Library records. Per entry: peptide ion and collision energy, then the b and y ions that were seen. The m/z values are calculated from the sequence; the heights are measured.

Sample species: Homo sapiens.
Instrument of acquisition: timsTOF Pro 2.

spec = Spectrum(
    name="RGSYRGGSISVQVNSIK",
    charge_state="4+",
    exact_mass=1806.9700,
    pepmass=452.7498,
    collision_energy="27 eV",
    x=np.array([347.229,367.688,411.204,461.272,464.225,467.746,511.262,560.340,560.797,594.833,624.826,688.399,734.369,774.898,787.467,874.499,934.485]),
    intensity=np.array([39,20,78,14,21,41,100,47,17,24,6,38,15,38,9,19,31]),
    assignment=["y3","b7^2","b8^2","y4","b4","b9^2","b10^2","y5","b11^2","y12^2","b12^2","y6","b7","b15^2","y7","y8","b9"]
)

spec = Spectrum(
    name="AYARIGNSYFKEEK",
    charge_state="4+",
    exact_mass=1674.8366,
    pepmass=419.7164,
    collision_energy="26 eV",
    x=np.array([533.293,680.361,721.375,746.394,843.425,930.457,1044.500]),
    intensity=np.array([70,100,84,91,69,75,50]),
    assignment=["y4","y5","y12^2","b7","y6","y7","y8"]
)

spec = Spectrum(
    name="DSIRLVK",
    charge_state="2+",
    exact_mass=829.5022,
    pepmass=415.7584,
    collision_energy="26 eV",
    x=np.array([359.265,472.251,515.366,585.336,628.450,684.404,715.482]),
    intensity=np.array([32,100,58,69,41,40,38]),
    assignment=["y3","b4","y4","b5","y5","b6","y6"]
)

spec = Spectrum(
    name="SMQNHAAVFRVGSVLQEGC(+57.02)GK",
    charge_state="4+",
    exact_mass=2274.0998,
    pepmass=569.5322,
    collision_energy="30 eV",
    x=np.array([335.142,347.138,364.165,370.661,420.195,421.186,461.181,550.229,567.285,598.240,621.314,645.335,649.825,669.277,678.288,693.341,718.869,740.314,742.875,768.404,791.372,799.417,803.922,839.383,839.441,863.446,907.970,956.478,986.451,1034.494,1036.494,1133.562]),
    intensity=np.array([51,62,21,62,46,42,41,82,47,25,19,72,78,31,26,60,39,34,100,49,41,58,39,42,46,62,56,46,28,60,24,75]),
    assignment=["b6^2","b3","y3","b7^2","b8^2","y4","b4","y5","y11^2","b5","b11^2","y12^2","b12^2","b6","y6","b13^2","y13^2","b7","b14^2","y14^2","y7","b15^2","y15^2","b8","y16^2","b16^2","y17^2","b18^2","b9","y10","b19^2","y11"]
)

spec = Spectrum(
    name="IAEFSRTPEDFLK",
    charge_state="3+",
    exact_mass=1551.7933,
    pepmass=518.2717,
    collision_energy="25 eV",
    x=np.array([314.171,407.265,503.272,522.292,546.788,573.775,620.322,647.309,684.843,720.362,748.388]),
    intensity=np.array([27,27,44,19,42,49,44,17,100,91,20]),
    assignment=["b3","y3","y8^2","y4","y9^2","b10^2","y10^2","b11^2","y11^2","y12^2","y6"]
)

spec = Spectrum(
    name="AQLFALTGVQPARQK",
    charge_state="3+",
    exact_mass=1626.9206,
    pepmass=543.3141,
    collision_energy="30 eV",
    x=np.array([275.171,431.272,492.783,502.310,531.293,549.325,584.844,599.362,658.378,714.920,727.421,826.489,883.511,901.514,984.559,1097.643,1315.748]),
    intensity=np.array([24,36,10,31,26,31,72,100,59,100,38,11,23,3,55,22,13]),
    assignment=["y2","y3","y9^2","y4","b5","y10^2","y11^2","y5","y12^2","y13^2","y6","y7","y8","b9","y9","y10","y12"]
)

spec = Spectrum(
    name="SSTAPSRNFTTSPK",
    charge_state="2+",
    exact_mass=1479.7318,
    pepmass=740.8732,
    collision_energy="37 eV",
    x=np.array([244.166,680.361,1134.590,1150.549,1205.627,1237.581]),
    intensity=np.array([100,76,56,91,84,52]),
    assignment=["y2","y6","y10","b11","y11","b12"]
)

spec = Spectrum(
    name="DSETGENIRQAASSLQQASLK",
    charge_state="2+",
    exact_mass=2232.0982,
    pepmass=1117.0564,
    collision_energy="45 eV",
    x=np.array([674.383,733.263,787.467,846.348,1359.614]),
    intensity=np.array([50,50,100,52,57]),
    assignment=["y6","b7","y7","b8","b13"]
)

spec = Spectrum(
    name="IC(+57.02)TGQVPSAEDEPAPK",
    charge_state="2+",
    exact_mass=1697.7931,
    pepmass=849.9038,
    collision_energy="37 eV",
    x=np.array([375.170,412.255,541.298,560.250,659.318,756.371,785.368,856.405,943.437,1040.490,1043.483,1139.558,1158.510,1425.686]),
    intensity=np.array([22,26,7,16,100,13,12,10,14,28,12,14,8,16]),
    assignment=["b3","y4","y5","b5","b6","b7","y7","y8","y9","y10","b10","y11","b11","y14"]
)

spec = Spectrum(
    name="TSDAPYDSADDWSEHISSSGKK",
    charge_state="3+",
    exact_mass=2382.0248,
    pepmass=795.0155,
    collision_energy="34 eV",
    x=np.array([304.114,375.151,419.261,422.238,530.275,593.325,623.315,706.409,750.294,817.376,874.890,908.363,956.421,1004.948,1023.390,1040.466,1097.980,1138.417,1245.622,1360.649]),
    intensity=np.array([100,33,23,21,36,21,21,29,38,28,36,24,18,85,24,39,35,29,15,16]),
    assignment=["b3","b4","y4","y8^2","y10^2","y6","y11^2","y7","b7","y15^2","y16^2","b9","y17^2","y18^2","b10","y19^2","y20^2","b11","y11","y12"]
)